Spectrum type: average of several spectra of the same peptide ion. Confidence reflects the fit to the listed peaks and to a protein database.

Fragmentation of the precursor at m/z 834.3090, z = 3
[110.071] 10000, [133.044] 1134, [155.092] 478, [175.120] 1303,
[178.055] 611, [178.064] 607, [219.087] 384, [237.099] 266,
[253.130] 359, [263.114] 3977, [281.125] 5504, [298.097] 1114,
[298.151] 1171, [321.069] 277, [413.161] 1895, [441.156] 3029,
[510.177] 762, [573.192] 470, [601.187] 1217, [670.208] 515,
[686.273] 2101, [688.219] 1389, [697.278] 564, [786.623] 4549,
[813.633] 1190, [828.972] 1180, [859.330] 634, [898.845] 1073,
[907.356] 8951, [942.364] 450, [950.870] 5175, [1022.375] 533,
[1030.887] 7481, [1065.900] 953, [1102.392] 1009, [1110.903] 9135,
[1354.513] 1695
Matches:
- [+42.0106]-THC[+57.0215]C[+57.0215]SPGC[+57.0215]QPTC[+57.0215]C[+57.0215]RTTC[+57.0215]C[+57.0215]R (highly likely, 90%)
Mods: acetylation on the N-terminus, carbamidomethylation on C3, carbamidomethylation on C4, carbamidomethylation on C8, carbamidomethylation on C12, carbamidomethylation on C13, carbamidomethylation on C17 and carbamidomethylation on C18 | Molecular formula: C91H149N35O34S7 | Theoretical neutral mass: 2499.9051 Da | Protein: Keratin-associated protein 9-6 (KRTAP9-6, A8MVA2) | Residues the ladder does not order: P6-Q9, P10-R14, T15-C18
Marked peaks: 110.071 imm. H, 133.044 imm. C(cam), 175.120 y1, 253.130 a2, 263.114 b2-18, 281.125 b2, 298.097 int. HC[+57.0215], 321.069 int. C[+57.0215]C[+57.0215], 413.161 a3, 441.156 b3, 573.192 a4, 601.187 b4, 670.208 b5-18, 686.273 y10^2, 688.219 b5, 697.278 y5, 786.623 y18^3, 898.845 y14-17^2, 907.356 y14^2, 942.364 y15-17^2, 950.870 y15^2, 1022.375 y16-17^2, 1030.887 y16^2, 1102.392 y17-17^2, 1110.903 y17^2, 1354.513 y10-17

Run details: Sample: Homo sapiens. Tandem mass spectra were obtained by HCD.